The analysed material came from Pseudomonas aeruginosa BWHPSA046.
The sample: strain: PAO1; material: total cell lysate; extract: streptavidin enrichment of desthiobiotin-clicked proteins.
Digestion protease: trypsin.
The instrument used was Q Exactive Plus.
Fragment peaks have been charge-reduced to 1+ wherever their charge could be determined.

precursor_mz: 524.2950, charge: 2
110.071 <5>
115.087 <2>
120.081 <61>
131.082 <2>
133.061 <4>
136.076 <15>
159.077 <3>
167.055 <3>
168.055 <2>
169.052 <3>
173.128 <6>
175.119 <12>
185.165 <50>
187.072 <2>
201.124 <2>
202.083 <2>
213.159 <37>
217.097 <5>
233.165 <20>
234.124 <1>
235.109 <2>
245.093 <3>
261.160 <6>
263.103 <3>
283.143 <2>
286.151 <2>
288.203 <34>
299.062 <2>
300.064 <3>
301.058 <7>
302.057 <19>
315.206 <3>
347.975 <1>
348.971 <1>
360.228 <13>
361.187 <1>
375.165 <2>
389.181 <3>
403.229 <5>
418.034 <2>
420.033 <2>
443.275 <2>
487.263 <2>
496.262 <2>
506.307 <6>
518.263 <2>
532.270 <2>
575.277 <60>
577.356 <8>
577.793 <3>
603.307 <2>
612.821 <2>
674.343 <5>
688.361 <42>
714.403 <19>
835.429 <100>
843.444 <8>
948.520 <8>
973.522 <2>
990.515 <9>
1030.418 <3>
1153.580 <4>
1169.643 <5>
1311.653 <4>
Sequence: VLFIGDDLR 0.99
PTMs: none
Chemical formula: C48H78N12O14
Error: -0.6 ppm
Intensity explained: 69%
Cleavages seen: 7 of 8
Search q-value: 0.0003
Protein match: N-acetylmuramic acid 6-phosphate phosphatase (mupP, Q9HZ62)
Location: 166-174
Species: Pseudomonas aeruginosa
Interpreted peaks: 835.429: y7, 120.081: Imm-F, 575.277: y5, 185.165: a2, 688.361: y6, 213.159: b2, 288.203: y2, 233.165: internal LF-28, 360.228: b3, 175.119: y1, 948.520: y8, 261.160: internal LF, 403.229: y3